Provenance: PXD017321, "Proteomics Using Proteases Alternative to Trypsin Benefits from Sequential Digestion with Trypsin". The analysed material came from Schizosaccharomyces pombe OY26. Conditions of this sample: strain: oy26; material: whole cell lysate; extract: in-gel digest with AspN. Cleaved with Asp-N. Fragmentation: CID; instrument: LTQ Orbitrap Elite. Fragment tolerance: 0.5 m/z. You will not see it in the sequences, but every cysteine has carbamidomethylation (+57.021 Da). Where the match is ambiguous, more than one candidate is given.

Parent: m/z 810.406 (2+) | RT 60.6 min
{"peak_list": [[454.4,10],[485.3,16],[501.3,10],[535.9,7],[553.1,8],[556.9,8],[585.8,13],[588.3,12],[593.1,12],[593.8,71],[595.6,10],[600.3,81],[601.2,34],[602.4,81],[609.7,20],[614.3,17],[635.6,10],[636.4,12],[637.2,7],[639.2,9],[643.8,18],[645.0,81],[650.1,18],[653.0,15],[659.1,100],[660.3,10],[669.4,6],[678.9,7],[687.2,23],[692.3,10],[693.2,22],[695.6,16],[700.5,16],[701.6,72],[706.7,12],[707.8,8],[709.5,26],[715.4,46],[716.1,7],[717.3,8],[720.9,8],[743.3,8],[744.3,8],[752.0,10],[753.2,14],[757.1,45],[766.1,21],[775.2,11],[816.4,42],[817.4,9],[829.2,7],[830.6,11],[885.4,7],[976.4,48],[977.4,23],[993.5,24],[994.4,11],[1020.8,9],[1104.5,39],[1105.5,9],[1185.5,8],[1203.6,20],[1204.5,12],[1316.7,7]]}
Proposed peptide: DRVNDSECKVIITA (confident)
Elemental formula: C66H114N20O25S
Cleavages seen: 10 of 13
From protein: Probable acetyl-coenzyme A synthetase (SPCC191.02c, P78773)
Position in protein: 183-196
Assignments: 485.3 is b4, 600.3 is b5, 601.2 is b5 isotope, 602.4 is b10^2, 659.1 is b11^2, 669.4 is b6-H2O, 687.2 is b6, 715.4 is b12^2, 766.1 is b13^2, 816.4 is b7, 817.4 is b7 isotope, 976.4 is b8, 977.4 is b8 isotope, 1104.5 is b9, 1105.5 is b9 isotope, 1185.5 is b10-H2O, 1203.6 is b10, 1204.5 is b10 isotope, 1316.7 is b11